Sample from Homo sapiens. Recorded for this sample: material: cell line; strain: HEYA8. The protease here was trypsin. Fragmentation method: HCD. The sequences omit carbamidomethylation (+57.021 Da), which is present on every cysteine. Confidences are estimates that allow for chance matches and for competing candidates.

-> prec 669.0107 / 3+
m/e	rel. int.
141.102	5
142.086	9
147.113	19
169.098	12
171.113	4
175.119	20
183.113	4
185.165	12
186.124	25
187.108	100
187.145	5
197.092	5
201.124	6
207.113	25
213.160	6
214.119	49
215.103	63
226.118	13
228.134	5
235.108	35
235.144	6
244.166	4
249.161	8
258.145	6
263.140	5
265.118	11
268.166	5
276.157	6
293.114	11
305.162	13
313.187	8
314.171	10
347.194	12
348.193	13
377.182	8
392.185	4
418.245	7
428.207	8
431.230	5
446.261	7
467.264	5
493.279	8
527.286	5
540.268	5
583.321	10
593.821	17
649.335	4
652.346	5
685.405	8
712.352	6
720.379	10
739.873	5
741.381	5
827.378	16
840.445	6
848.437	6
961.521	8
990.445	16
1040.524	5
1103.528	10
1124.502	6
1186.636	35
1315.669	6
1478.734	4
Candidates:
- DVVNVYEPQLQHHVAQ[Deamidated]K (very strong)
Elemental formula: C89H137N25O28
Precursor error: +1.9 ppm
Share of listed intensity explained: 62%
Protein match: UDP-N-acetylhexosamine pyrophosphorylase (UAP1, Q16222)
Protein positions: 340-356
Species: Homo sapiens
Ion assignments: 147.113: y1, 171.113: int VA, 186.124: int VN-CO, 187.108: a2, 197.092: b2-H2O, 214.119: int VN, 215.103: b2, 226.118: int PQ, 235.144: int VY-CO, 258.145: y2-H2O, 263.140: int VY, 265.118: int YE-CO, 276.157: y2, 293.114: int YE, 313.187: int VVN, 314.171: b3, 347.194: y3, 377.182: int NVY, 392.185: int VYE, 446.261: y4, 467.264: int PQLQ, 527.286: b5, 583.321: y5, 593.821: y10^2, 649.335: y11-H2O^2, 720.379: y6, 739.873: y12^2, 741.381: int PQLQHH, 848.437: y7, 961.521: y8, 1186.636: y10, 1315.669: y11, 1478.734: y12